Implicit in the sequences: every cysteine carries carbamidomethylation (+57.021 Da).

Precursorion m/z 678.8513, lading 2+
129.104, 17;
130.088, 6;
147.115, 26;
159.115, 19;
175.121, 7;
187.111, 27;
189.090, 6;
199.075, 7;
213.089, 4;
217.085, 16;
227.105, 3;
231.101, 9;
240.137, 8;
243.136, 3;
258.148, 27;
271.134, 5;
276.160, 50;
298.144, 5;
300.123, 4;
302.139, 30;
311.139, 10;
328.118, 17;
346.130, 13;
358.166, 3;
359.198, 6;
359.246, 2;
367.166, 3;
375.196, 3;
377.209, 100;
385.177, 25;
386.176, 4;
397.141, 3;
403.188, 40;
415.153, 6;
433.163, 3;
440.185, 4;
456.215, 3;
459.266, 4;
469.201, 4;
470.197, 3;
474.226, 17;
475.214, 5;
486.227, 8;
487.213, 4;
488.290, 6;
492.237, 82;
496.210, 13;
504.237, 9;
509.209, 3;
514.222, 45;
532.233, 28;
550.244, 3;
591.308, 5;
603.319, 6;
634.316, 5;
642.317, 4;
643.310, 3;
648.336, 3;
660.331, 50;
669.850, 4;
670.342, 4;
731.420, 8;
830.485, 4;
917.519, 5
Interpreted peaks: 175.12 y1; 359.25 y3; 488.29 y4; 603.32 y5; 731.42 y6; 830.49 y7; 917.52 y8; 459.27 y8 2+; 311.14 b3; 440.19 b4; 509.21 b5-H2O; 669.85 precursor-H2O 2+; 670.34 precursor-NH3 2+
Best match: (pyro)-QAQESVKDEAIR (fairly confident)
Modified residues: cyclisation to pyroglutamate on the N-terminus; Formula: C56H93N17O22; Matched intensity: 8%; Bond coverage: 8 of 11; Protein: Small ribosomal subunit protein uS2 (rpsB, A0A1D2K665); Position in protein: 75-86; Species: Brochothrix thermosphacta; Precursor neutral mass: 1355.688 Da

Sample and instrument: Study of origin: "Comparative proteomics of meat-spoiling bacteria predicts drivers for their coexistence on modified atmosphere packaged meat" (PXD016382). Sample details: material: bacterial cells; medium: meat simulation medium; time: exponential growth phase. Digestion enzyme: trypsin. The fragmentation method was HCD, and the measurements were made on Q Exactive HF-X.